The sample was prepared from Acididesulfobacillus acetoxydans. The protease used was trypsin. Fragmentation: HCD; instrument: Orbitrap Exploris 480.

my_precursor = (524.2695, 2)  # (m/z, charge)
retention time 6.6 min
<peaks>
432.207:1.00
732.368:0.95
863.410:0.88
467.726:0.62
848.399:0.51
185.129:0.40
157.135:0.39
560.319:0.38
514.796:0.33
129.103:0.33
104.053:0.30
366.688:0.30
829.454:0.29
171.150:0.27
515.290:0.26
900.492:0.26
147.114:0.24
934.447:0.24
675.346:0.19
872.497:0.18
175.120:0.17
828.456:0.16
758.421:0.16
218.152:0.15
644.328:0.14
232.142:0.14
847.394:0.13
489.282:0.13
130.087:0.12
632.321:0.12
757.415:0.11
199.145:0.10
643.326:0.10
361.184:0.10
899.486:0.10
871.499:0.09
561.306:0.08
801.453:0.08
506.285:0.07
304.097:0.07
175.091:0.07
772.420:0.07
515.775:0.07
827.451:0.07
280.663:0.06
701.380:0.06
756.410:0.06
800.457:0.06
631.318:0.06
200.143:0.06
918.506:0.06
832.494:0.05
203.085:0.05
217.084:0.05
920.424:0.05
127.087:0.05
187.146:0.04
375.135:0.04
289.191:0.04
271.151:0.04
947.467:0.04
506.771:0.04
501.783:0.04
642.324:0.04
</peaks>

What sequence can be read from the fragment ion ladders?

The precursor's neutral mass is 1046.524 Da, given m/z 524.2695 and charge 2+.

Starting from water plus a proton (19.018), the y series reads from the C-terminus:
y1 175.120: +156.102 = R
y2 232.142: +57.022 = G
y3 361.184: +129.042 = E
y4 489.282: +128.098 = K
y5 560.319: +71.037 = A
y6 675.346: +115.027 = D
y7 732.368: +57.022 = G
y8 863.410: +131.042 = M
y9 934.447: +71.037 = A
Final y -> MH+: 113.08 = L/I

Peptide: LAMGDAKEGR | calculated mass: 1046.518 Da. The masses do not tell L from I, so that choice is not read from the ladders.

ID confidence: 0.99
Assignments:
| m/z | ion |
|---|---|
| 104.053 | imm M |
| 157.135 | a2 |
| 175.091 | internal AM-28 |
| 175.120 | y1 |
| 185.129 | b2 |
| 203.085 | internal AM |
| 232.142 | y2 |
| 280.663 | y5^2 |
| 304.097 | internal MGD |
| 361.184 | y3 |
| 366.688 | y7^2 |
| 375.135 | internal AMGD |
| 432.207 | y8^2 |
| 467.726 | y9^2 |
| 489.282 | y4 |
| 560.319 | y5 |
| 675.346 | y6 |
| 732.368 | y7 |
| 863.410 | y8 |
| 934.447 | y9 |